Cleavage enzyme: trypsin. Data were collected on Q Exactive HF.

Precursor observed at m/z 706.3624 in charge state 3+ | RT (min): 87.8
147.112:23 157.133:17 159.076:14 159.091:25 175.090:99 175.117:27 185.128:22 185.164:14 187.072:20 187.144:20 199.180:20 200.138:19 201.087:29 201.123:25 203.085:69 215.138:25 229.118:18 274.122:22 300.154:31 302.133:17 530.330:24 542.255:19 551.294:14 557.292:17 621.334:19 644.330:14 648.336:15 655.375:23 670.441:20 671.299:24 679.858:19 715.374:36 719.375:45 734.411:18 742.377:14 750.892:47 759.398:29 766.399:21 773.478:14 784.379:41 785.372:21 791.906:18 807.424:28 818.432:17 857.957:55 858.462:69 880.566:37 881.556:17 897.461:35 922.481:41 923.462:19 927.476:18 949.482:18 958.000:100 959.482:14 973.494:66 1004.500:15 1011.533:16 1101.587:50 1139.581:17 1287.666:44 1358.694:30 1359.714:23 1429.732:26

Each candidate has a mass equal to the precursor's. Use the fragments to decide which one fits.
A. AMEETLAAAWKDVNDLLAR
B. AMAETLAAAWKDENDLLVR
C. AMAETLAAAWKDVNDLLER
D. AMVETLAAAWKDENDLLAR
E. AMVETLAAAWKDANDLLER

C
How many b and y ions match? 3 for A, 18 for B, 20 for C, 4 for D and 7 for E.

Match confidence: 99%
Fragment matches:
958.000: y17^2+
175.090: a2
203.085: b2
858.462: y7
973.494: y8
857.957: y15^2+
1101.587: y9
750.892: y13^2+
1287.666: y10
922.481: y16^2+
715.374: y12^2+
1358.694: b13
759.398: y6
201.087: AE internal
807.424: y14^2+
175.117: y1
1429.732: y12
201.123: DL-CO internal
215.138: TL internal
159.091: immonium W
530.330: y4
274.122: b3
185.128: LA internal
785.372: b15-H2O^2+
187.144: TL-CO internal
679.858: y11^2+
229.118: DL internal
949.482: y17-NH3^2+
157.133: LA-CO internal
302.133: AET internal
644.330: y10^2+
742.377: y6-NH3
551.294: y9^2+